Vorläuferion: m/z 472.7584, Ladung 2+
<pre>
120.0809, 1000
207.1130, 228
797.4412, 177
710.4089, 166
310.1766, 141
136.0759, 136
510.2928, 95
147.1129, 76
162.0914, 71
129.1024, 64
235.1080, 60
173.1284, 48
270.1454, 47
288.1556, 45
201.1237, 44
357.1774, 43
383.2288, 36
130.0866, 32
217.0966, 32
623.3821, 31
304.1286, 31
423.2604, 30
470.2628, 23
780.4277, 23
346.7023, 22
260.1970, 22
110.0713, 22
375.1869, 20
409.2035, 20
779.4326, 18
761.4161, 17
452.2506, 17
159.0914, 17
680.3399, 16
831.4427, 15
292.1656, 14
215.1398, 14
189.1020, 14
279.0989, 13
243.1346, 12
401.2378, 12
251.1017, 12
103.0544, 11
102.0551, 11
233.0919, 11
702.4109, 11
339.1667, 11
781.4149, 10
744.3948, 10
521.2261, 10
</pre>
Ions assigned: 147.1129: y1, 310.1766: y2, 423.2604: y3, 510.2928: y4, 623.3821: y5, 710.4089: y6, 797.4412: y7, 235.1080: b2, 129.1024: y1-H2O, 130.0866: y1-NH3, 292.1656: y2-H2O, 346.7023: y6-H2O++, 779.4326: y7-H2O, 217.0966: b2-H2O, 304.1286: b3-H2O, 207.1130: a2, 173.1284: internal SI-CO, 201.1237: internal SI, 270.1454: internal SSI-H2O, 288.1556: internal SSI, 375.1869: internal SSIS, 401.2378: internal SISI, 120.0809: imm(F), 136.0759: imm(Y)
What it could be:
- FSSISIYK (99%)
Modified residues: none | Matched intensity: 84% | Cleavages seen: 7 of 7 | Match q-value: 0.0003 | Order taken from the database: none

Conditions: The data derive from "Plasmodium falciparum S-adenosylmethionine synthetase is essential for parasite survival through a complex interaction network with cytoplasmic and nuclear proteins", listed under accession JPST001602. Sample details: organism: Plasmodium falciparum; strain: NF54; extract: streptavidin pull-down of biotinylated proteins; method: nanoLC-MS/MS Orbitrap Exploris 480 DDA positive mode. Digestion: trypsin. The method of fragmentation was HCD.